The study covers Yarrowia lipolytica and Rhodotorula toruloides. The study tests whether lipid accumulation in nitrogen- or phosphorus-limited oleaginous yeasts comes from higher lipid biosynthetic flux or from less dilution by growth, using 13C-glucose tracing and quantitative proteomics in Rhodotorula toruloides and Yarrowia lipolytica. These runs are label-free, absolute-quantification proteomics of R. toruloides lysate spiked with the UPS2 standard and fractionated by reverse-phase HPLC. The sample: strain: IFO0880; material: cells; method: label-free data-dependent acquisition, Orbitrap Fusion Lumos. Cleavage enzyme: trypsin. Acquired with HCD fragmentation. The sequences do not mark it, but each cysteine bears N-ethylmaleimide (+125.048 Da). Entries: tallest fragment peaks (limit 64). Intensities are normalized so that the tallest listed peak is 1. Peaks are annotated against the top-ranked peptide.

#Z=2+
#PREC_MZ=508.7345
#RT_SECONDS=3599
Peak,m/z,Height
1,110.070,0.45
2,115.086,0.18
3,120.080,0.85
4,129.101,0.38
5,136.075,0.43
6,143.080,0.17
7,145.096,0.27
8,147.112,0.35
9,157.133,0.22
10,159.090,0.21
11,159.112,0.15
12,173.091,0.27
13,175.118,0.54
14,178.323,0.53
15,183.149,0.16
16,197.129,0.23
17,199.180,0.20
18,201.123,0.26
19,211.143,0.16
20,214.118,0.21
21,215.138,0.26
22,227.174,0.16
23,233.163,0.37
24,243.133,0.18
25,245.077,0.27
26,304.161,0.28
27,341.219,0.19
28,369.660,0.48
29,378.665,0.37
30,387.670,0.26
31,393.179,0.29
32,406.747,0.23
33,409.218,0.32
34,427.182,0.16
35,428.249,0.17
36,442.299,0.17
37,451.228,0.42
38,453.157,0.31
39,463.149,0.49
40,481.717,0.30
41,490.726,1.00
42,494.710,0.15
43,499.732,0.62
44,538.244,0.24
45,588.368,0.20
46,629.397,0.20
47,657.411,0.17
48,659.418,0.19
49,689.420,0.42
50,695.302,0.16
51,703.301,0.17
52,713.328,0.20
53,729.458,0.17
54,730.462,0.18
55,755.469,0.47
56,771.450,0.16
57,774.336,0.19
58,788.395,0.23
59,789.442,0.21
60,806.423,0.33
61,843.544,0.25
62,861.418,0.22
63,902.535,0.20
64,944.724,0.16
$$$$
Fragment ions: 120.080 is F immonium | 175.118 is y1 | 215.138 is a2 | 243.133 is b2 | 304.161 is y2 | 378.665 is y6-18^2 | 387.670 is y6^2 | 451.228 is y3 | 453.157 is b4 | 499.732 is prec-18^2 | 695.302 is b6-18 | 703.301 is y5 | 774.336 is y6
Putative IDs:
1) EIADIFER plus an aluminium ion in place of three protons (+23.958 Da), site not determined - 0.90